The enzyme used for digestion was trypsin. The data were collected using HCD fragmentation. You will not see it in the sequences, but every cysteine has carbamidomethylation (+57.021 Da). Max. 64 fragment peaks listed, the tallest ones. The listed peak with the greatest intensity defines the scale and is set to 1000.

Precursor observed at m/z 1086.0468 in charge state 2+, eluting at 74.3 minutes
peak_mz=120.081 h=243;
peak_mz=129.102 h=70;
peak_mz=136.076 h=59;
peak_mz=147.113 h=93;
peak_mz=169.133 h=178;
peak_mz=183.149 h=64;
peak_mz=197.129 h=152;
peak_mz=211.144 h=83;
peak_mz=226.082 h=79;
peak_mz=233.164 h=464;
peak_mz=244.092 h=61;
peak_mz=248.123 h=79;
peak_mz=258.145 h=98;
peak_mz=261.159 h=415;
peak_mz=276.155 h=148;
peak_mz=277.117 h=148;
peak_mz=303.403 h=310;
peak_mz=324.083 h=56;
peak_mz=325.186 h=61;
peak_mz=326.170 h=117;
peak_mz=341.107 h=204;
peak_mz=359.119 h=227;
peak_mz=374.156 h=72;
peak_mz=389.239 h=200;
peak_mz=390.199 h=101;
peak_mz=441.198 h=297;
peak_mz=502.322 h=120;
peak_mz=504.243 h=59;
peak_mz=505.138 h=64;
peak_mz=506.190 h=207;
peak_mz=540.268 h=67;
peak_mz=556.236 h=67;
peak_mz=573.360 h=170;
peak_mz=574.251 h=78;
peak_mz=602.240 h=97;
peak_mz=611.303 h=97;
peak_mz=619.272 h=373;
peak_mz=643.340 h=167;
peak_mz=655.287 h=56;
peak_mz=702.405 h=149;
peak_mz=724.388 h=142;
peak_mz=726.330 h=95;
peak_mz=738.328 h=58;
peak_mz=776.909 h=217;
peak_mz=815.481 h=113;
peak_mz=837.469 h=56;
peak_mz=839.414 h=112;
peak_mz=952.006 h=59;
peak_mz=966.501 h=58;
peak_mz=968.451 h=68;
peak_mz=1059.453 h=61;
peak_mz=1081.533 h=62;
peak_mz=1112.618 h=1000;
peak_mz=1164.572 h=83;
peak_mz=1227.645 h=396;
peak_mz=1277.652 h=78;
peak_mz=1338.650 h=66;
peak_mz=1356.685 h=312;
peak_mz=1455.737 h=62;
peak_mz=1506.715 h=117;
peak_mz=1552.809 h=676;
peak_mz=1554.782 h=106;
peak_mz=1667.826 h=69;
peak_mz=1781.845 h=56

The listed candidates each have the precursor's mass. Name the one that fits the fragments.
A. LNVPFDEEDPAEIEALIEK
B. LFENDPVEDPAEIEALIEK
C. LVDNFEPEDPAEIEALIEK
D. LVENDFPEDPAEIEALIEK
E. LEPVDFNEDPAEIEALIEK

B, namely LFENDPVEDPAEIEALIEK.

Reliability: confident
Labelled peaks: 147.113 y1 +K, 276.155 y2 +E, 389.239 y3 +I, 502.322 y4 +L, 573.360 y5 +A, 702.405 y6 +E, 815.481 y7 +I, 1112.618 y10 +PAE, 1227.645 y11 +D, 1356.685 y12 +E, 1552.809 y14 +PV, 776.909 y14++, 1667.826 y15 +D, 261.159 b2 +LF, 390.199 b3 +E, 504.243 b4 +N, 619.272 b5 +D, 1059.453 b9, 129.102 y1-H2O, 258.145 y2-H2O, 602.240 b5-NH3, 233.164 a2, 169.133 int PV-CO, 197.129 int PV, 226.082 int EN-H2O, 244.092 int EN, 277.117 int FE, 326.170 int PVE, 341.107 int END-H2O, 359.119 int END, 441.198 int DPVE, 506.190 int FEND, 540.268 int PAEIE, 611.303 int PAEIEA, 120.081 F immonium